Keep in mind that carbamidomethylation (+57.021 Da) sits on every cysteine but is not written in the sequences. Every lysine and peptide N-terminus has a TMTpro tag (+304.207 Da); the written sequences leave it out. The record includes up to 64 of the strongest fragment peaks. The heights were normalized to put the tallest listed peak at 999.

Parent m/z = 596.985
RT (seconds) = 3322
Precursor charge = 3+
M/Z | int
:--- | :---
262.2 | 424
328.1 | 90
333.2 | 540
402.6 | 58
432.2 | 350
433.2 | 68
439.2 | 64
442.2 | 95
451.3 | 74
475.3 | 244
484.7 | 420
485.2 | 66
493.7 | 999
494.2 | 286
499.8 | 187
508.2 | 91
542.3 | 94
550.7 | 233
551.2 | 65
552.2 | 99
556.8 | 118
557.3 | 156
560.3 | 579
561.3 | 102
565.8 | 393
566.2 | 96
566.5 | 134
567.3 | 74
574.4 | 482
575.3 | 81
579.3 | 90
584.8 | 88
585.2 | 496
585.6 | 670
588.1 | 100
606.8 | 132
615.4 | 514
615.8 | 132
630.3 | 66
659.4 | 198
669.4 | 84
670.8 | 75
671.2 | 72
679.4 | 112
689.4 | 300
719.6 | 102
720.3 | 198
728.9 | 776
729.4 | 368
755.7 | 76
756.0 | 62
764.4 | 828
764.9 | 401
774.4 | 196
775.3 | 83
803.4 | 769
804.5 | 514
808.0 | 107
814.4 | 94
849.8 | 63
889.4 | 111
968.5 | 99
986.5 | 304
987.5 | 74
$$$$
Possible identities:
* GIVDNPDDVQVASR - 99%
Mods: only the fixed ones; Elemental formula: C69[13C]7H126N20[15N]2O27; Monoisotopic mass: 1787.9338 Da; Intensity explained: 64%; Cleavages seen: 12 of 13; Protein match: RNA-binding protein KhpA (khpA, A0A291QH37); Position in protein: 12-25; Neutral mass: 1787.933 Da; Order not fixed by the main ion series: G1-I2
Interpreted peaks: 493.7 y9++; 764.4 b12++; 728.9 b11++; 803.4 b5; 560.3 y5; 333.2 y3; 615.4 b9++; 804.5 b5 isotope; 574.4 b3; 262.2 y2; 565.8 b8++; 432.2 y4; 986.5 y9; 689.4 b4; 475.3 b2; 550.7 y10++; 659.4 y6; 774.4 y7; 556.8 b8-H2O++; 679.4 b10++; 889.4 y8; 808.0 b13++; 561.3 y5 isotope; 968.5 y9-H2O; 508.2 b7++; 775.3 y7 isotope; 575.3 b3 isotope; 987.5 y9 isotope; 433.2 y4 isotope

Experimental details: Taxon: Streptomyces formicae. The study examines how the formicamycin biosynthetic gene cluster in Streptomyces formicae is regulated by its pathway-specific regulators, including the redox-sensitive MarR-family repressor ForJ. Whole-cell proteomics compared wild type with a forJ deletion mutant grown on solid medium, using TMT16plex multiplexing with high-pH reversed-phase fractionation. The sample was digested using trypsin. The instrument was Orbitrap Eclipse, and the fragmentation method was CID. The fragment scans are low resolution (about ±0.5 m/z).